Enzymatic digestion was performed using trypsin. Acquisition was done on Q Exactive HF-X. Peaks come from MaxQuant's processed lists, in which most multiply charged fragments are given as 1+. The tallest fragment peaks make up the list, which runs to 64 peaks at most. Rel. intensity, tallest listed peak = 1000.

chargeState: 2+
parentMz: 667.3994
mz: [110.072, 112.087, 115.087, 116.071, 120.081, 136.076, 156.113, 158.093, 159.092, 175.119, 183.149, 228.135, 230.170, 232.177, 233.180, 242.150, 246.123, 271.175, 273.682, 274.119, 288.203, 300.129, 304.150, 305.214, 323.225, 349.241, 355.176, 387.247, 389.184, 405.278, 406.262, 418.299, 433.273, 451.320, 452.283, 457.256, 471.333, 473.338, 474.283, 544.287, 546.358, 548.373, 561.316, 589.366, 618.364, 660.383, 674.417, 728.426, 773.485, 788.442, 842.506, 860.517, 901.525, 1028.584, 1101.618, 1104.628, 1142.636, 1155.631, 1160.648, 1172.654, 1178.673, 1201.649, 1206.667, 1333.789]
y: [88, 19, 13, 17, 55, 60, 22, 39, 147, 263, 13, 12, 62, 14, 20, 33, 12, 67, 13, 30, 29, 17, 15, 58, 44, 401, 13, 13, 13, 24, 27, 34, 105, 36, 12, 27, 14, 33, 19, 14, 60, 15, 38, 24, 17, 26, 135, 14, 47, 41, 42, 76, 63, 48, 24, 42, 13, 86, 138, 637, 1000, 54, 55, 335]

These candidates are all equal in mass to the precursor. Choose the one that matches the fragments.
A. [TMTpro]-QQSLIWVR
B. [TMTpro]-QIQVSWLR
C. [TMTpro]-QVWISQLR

Candidate B. For the b and y ions, the match counts are 3 for A, 12 for B and 4 for C.

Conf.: firm
Labelled peaks: 175.119 is y1 +R | 288.203 is y2 +L | 474.283 is y3 +W | 561.316 is y4 +S | 660.383 is y5 +V | 788.442 is y6 +Q | 901.525 is y7 +I | 433.273 is b1 +[TMTpro]-Q | 546.358 is b2 +I | 674.417 is b3 +Q | 773.485 is b4 +V | 860.517 is b5 +S | 158.093 is y1-NH3 | 271.175 is y2-NH3 | 457.256 is y3-NH3 | 544.287 is y4-NH3 | 842.506 is b5-H2O | 1028.584 is b6-H2O | 405.278 is a1 | 1333.789 is prec | 112.087 is imm(R-NH3) | 159.092 is imm(W) | 305.214 is cleaved tag